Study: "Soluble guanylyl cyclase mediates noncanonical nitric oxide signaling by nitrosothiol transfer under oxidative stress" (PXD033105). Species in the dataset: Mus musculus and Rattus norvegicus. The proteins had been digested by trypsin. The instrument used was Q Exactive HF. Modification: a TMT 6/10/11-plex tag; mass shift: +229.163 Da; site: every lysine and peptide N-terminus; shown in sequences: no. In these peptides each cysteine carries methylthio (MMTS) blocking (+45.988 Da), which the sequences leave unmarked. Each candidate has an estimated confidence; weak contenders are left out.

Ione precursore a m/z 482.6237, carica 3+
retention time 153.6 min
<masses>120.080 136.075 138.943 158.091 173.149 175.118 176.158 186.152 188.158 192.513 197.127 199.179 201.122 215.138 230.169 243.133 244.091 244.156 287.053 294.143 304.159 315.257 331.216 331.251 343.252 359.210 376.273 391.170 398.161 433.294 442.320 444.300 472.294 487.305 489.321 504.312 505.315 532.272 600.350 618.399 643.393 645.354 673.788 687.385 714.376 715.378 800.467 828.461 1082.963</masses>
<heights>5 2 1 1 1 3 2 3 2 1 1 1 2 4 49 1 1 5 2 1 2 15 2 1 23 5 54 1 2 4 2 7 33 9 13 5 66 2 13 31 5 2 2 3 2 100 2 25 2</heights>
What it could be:
  IEQDLLEK [0.99]
PTMs: only the fixed ones
Elemental formula: C59[13C]8H114N12[15N]2O20
Theoretical neutral mass: 1444.8543 Da
Bonds covered: 7 of 7
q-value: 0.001
Neutral mass: 1444.849 Da
Peak identities: internal LE-CO at 215.138, cleaved tag at 230.169, internal LE at 243.133, internal QD at 244.091, y2-H2O^2 at 244.156, a1 at 315.257, b1 at 343.252, y1 at 376.273, a2 at 444.300, b2 at 472.294, y2-H2O at 487.305, y2 at 505.315, b3 at 600.350, y3 at 618.399, a4 at 687.385, b4 at 715.378, a5 at 800.467, b5 at 828.461